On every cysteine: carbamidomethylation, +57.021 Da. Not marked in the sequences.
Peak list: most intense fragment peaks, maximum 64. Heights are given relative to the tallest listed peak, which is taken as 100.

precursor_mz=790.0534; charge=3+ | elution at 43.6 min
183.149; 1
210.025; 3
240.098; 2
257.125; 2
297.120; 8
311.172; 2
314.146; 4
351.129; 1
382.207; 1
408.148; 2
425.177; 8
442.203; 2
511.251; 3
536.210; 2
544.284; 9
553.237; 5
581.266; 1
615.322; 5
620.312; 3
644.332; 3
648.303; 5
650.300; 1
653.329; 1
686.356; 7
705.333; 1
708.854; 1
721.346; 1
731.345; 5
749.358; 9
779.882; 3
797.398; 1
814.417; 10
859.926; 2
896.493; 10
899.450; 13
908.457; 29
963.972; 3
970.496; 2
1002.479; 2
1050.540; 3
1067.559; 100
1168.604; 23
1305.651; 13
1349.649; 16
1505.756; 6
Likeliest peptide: (pyro)-QGQQQPAAAAEHTPGVQAAPTGNR
Match confidence: 99%
Mods: cyclisation to pyroglutamate on the N-terminus
Elemental formula: C98H154N34O35
Calculated monoisotopic mass: 2367.1316 Da
Bonds covered: 13 of 23
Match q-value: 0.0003
Protein: Uncharacterized protein (CHLRE_06g278102v5, A0A2K3DNW4)
Location: 169-192
Species: Chlamydomonas reinhardtii
Order not shown by the fragments: Q1-Q3, A10-E11, G15-V16, P20-R24
Annotation: y11 = 1067.559 | y19^2 = 908.457 | y12 = 1168.604 | y19-H2O^2 = 899.450 | y13 = 1305.651 | y8 = 814.417 | y5 = 544.284 | b3 = 297.120 | b4 = 425.177 | y7 = 686.356 | y15 = 1505.756 | b5 = 553.237 | y6 = 615.322 | internal-GQQ = 314.146 | internal-PAAAAE = 511.251 | y16-H2O^2 = 779.882 | y20-NH3^2 = 963.972 | y13-H2O^2 = 644.332 | y11-NH3 = 1050.540 | y18^2 = 859.926 | y10 = 970.496 | internal-QQ = 257.125 | b4-NH3 = 408.148 | internal-GQQQ = 442.203 | internal-PAAA = 311.172 | b5-NH3 = 536.210 | internal-PGVQ = 382.207 | y13^2 = 653.329 | y14-H2O^2 = 708.854 | y8-NH3 = 797.398

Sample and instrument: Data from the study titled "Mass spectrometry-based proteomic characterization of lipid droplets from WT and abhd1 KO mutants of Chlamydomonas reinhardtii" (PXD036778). Material from Chlamydomonas reinhardtii was analysed. Experimental condition: material: isolated lipid droplets; treatment: nitrogen starvation; genotype: abhd1-1 knockout. The digest was prepared with trypsin. MS/MS acquired on Q Exactive HF.